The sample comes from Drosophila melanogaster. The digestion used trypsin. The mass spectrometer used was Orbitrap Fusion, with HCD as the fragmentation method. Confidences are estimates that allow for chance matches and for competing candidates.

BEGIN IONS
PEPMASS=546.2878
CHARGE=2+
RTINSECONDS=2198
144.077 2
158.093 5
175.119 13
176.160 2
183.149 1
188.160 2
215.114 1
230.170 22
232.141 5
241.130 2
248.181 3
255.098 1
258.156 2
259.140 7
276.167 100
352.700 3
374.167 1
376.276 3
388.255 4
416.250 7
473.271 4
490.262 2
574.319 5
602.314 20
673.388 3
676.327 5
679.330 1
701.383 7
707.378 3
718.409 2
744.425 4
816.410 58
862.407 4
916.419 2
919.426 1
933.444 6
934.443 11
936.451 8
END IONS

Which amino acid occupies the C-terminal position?
R (arginine).

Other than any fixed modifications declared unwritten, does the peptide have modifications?
Modified: yes (a TMT 6/10/11-plex tag on the N-terminus).

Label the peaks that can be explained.
175.119 is y1 +R | 276.167 is y2 +T | 490.262 is y4 +VD | 676.327 is y6 +GE | 416.250 is b1 +[TMT6plex]-W | 473.271 is b2 +G | 602.314 is b3 +E | 701.383 is b4 +V | 816.410 is b5 +D | 158.093 is y1-17 | 258.156 is y2-18 | 259.140 is y2-17 | 374.167 is y3-17 | 388.255 is a1 | 574.319 is a3 | 673.388 is a4 | 230.170 is tag ion

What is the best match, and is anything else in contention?
[TMT6plex]-WGEVDTR, 99%

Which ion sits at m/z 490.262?
Identity of m/z 490.262: y4 - the last 4 residues (VDTR), charge 1+.

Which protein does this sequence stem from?
Geranylgeranyl transferase type-2 subunit beta (RabGGTb, Q9XZ68), residues 150 to 156.

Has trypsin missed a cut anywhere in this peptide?
No.

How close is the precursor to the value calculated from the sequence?
The calculated m/z equals 546.2878; accordingly, the error equals 0.0 ppm.